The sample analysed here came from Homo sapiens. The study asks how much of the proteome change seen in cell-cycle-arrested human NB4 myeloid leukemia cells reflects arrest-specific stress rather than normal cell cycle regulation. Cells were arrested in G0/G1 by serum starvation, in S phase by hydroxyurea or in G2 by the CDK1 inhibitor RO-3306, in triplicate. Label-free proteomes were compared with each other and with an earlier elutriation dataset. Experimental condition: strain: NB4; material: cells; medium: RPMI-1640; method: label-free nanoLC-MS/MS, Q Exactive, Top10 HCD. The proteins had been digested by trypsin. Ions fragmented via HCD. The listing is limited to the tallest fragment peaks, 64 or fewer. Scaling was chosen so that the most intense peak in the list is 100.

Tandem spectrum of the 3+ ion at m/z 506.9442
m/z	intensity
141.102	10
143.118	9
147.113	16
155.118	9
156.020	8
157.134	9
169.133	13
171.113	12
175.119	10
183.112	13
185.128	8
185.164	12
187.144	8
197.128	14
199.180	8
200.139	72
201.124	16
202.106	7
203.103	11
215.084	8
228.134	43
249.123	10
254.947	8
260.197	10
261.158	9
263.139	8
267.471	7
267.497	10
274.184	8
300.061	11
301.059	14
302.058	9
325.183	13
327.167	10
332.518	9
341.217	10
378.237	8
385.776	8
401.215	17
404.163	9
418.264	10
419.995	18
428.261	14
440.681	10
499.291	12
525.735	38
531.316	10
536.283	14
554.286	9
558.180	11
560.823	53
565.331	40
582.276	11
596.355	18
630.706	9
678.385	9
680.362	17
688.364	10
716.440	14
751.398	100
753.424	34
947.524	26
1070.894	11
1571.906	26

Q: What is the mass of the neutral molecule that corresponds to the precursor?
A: 1517.811 Da; that is (m/z − 1.00728) times 3.

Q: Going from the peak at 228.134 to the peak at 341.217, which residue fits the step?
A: Gap: 113.083 | Match: leucine or isoleucine (L/I) | Residue mass: 113.084

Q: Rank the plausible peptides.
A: NIIGSSPVADFSAIK
Estimated confidence: 0.99

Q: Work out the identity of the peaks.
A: 751.398 (y7), 200.139 (a2), 228.134 (b2), 565.331 (y5), 947.524 (y9), 680.362 (y6), 201.124 (y4-NH3(2+)), 147.113 (y1), 341.217 (b3), 260.197 (y2), 418.264 (y4), 554.286 (b6-H2O)

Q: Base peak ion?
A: You are looking at y7 at m/z 751.398, which corresponds to the last 7 residues (ADFSAIK), charge 1+.

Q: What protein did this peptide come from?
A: Epidermal growth factor receptor substrate 15 (EPS15, P42566), residues 319 to 333.

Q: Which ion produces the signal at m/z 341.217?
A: The identity of the m/z 341.217 peak is b3: the first 3 residues (NII), charge 1+.

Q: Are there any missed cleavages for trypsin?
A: No, none.